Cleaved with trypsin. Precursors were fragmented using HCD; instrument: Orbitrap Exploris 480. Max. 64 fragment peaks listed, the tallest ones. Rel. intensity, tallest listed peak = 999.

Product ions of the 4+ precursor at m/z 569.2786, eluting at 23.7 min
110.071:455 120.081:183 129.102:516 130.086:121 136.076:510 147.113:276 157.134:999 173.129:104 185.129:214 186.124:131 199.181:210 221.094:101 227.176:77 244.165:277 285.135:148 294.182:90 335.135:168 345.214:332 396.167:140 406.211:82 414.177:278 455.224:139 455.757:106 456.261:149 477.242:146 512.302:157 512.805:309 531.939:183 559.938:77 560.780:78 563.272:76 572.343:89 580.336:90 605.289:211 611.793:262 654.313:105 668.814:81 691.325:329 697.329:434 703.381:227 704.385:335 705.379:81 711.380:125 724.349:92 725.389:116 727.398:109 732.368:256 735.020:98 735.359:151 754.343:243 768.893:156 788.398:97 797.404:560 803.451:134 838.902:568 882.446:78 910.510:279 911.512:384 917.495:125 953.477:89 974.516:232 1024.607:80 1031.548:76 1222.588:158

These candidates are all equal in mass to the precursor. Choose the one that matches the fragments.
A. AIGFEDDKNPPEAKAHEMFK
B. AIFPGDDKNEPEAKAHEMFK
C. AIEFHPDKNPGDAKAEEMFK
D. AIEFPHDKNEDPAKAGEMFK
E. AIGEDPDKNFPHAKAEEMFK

Best fit: C
Totals of matched b and y ions: 6 for A, 6 for B, 16 for C, 10 for D and 9 for E.

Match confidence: secure, 99%
Peak labels: 110.071 immonium H | 120.081 immonium F | 129.102 y1-H2O | 130.086 y1-NH3 | 147.113 y1 | 157.134 a2 | 185.129 b2 | 294.182 y2 | 396.167 EFH-H2O internal | 414.177 EFH internal | 455.224 PDKN internal | 477.242 y8^2 | 563.272 y10^2 | 605.289 y16^3 | 611.793 y11^2 | 654.313 y17^3 | 668.814 y12^2 | 697.329 y18^3 | 724.349 y13-NH3^2 | 735.020 y19^3 | 735.359 y19^3 iso1 | 754.343 y6 | 838.902 y15^2 | 882.446 y7 | 953.477 y8 | 1222.588 y11
Likely also present: YGNVMNIPTK (2+), giving 221.094 b2 | 335.135 b3 | 345.214 y3 | 572.343 y5 | 703.381 y6